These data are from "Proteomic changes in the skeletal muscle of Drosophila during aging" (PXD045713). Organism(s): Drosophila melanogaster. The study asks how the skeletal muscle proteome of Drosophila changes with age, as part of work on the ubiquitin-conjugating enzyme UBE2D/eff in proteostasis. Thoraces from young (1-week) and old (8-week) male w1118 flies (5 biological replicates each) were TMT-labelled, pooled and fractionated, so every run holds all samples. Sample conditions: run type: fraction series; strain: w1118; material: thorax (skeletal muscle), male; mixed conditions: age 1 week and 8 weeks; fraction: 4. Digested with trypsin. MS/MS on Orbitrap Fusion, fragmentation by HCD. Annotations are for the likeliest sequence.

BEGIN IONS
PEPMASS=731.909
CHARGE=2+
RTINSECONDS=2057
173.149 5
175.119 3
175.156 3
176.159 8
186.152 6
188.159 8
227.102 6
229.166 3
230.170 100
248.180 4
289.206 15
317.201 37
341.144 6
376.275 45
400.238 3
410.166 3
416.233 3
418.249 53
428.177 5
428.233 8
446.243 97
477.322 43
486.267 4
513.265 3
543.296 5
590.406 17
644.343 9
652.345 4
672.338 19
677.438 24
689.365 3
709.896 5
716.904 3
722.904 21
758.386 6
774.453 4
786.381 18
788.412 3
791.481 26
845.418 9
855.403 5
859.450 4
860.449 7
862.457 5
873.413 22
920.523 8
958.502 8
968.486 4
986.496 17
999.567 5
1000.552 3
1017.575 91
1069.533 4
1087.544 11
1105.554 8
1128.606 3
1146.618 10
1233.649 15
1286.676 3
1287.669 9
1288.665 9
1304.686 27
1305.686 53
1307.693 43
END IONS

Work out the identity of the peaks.
- 227.10: internal EP
- 230.17: intact tag
- 289.21: a1
- 317.20: b1
- 341.14: internal PEN
- 376.28: y1
- 418.25: a2
- 428.18: internal PENS
- 428.23: b2-H2O
- 446.24: b2
- 477.32: y2
- 543.30: b3
- 590.41: y3
- 644.34: a4
- 672.34: b4
- 677.44: y4
- 722.90: parent-H2O++
- 758.39: a5
- 774.45: y5-NH3
- 786.38: b5
- 791.48: y5
- 845.42: a6
- 855.40: b6-H2O
- 873.41: b6
- 920.52: y6
- 958.50: a7
- 968.49: b7-H2O
- 986.50: b7
- 999.57: y7-H2O
- 1000.55: y7-NH3
- 1017.58: y7
- 1069.53: b8-H2O
- 1087.54: b8
- 1128.61: y8-H2O
- 1146.62: y8

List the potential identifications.
(tmt)-SEPENSLTK(tmt)
ID confidence: very strong, 99%